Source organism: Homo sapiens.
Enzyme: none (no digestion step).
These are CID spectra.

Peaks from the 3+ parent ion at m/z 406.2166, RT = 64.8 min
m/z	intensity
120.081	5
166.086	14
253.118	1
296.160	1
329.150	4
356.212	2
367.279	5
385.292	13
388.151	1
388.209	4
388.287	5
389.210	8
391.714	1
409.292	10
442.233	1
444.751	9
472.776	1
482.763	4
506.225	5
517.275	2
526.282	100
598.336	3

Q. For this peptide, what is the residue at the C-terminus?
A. Phenylalanine [F].

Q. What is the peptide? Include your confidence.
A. KFDDIRIYF, high

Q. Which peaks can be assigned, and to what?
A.
ion	m/z
b8^2	526.282
y1	166.086
b7^2	444.751
imm. F	120.081
b4	506.225
b6^2	388.209
y2	329.150
y4	598.336
b8-18^2	517.275
y5^2	356.212
y3	442.233